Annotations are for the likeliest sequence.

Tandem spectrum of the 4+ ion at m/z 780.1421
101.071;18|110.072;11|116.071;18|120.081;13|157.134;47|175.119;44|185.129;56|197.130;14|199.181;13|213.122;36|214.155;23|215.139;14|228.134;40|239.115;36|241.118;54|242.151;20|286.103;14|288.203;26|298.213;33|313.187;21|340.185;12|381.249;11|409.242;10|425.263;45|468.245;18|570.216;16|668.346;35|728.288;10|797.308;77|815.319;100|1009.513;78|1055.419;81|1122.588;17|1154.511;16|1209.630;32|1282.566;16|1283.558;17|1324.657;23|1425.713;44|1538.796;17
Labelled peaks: {"Q immonium": 101.071, "H immonium": 110.072, "int IA-CO": 157.134, "y1": 175.119, "int IA": 185.129, "int LT-H2O": 197.130, "int PE(me)-CO": 213.122, "int QI-CO": 214.155, "int LT": 215.139, "int VQ": 228.134, "b2": 239.115, "int PE(me)": 241.118, "int QI": 242.151, "y2": 288.203, "int IAI": 298.213, "int QIA": 313.187, "int PE(me)V": 340.185, "y3": 425.263, "int PE(me)VQ": 468.245, "b5": 570.216, "y5": 668.346, "b7": 728.288, "b8-H2O": 797.308, "b8": 815.319, "y8": 1009.513, "b10": 1055.419, "y9": 1122.588, "b11": 1154.511, "y10": 1209.630, "b12": 1282.566, "y11": 1324.657, "y12": 1425.713, "y13": 1538.796}
First choice: THESDTGSPE(me)VQIAILTDSINNLNEHLR (highly likely, 85%)
Molecular formula: C131H213N39O49; Calculated monoisotopic mass: 3116.5374 Da; Mass error: +0.6 ppm; Explained intensity: 92%; Protein: Small ribosomal subunit protein uS15 (rpsO, P21473); Taxon: Bacillus subtilis; Precursor neutral mass: 3116.539 Da

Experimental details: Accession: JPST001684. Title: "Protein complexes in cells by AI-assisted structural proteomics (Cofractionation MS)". The sample was obtained from Bacillus subtilis subsp. subtilis str. 168. Recorded for this sample: strain: 168. Digestion of the proteins employed trypsin. The experiment used Q Exactive as its mass spectrometer.